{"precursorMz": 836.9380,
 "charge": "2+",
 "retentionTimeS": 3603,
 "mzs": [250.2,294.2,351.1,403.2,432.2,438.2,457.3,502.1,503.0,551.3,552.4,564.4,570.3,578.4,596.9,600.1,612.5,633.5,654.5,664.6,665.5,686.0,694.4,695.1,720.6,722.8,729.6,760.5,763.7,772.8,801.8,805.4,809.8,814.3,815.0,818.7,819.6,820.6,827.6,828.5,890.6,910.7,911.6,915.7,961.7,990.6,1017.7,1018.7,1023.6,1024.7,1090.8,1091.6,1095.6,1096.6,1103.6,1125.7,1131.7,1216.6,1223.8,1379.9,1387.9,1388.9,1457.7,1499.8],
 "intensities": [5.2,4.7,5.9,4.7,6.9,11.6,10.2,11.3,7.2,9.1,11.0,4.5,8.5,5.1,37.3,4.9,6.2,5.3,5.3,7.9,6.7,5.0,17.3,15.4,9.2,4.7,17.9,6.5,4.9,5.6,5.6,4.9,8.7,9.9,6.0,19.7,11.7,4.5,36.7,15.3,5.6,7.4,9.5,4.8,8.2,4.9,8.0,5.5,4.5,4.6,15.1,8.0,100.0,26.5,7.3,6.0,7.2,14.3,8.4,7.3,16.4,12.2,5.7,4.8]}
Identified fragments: y2+ +FK = 294.2; y3+ +Y = 457.3; y4+ +I = 570.3; y9+ = 1095.6; y10+ +K = 1223.8; y10++ = 612.5; y11++ +F = 686.0; y12+ +S = 1457.7; y12++ = 729.6; b5+ = 578.4; b8+ +PTN = 890.6; b10+ +NV = 1103.6; b11+ +I = 1216.6; y4-H2O+ = 552.4; y12-H2O++ = 720.6; b4-H2O+ = 432.2; p-H2O++ = 827.6; y9+ 13C = 1096.6
Putative peptide: [Carbamidomethyl]-ASSFKPTNNVIYFK
Probability correct: 70%

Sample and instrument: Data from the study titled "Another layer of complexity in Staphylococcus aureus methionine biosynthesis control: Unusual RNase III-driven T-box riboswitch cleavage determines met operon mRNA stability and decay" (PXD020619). This sample is of Staphylococcus aureus subsp. aureus str. Newman origin. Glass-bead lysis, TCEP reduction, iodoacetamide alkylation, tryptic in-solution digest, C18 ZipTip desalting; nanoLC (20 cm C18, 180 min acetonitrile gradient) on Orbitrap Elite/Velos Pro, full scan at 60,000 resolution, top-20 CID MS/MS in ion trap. Sample details: strain: Newman; material: cells; medium: chemically defined medium without methionine; treatment: methionine addition after methionine deprivation; dose: 10 mM methionine; time: 240 min after methionine addition; method: Orbitrap Elite, label-free. The digest was prepared with trypsin. Frag. method: CID. Fragment tolerance: 0.5 m/z.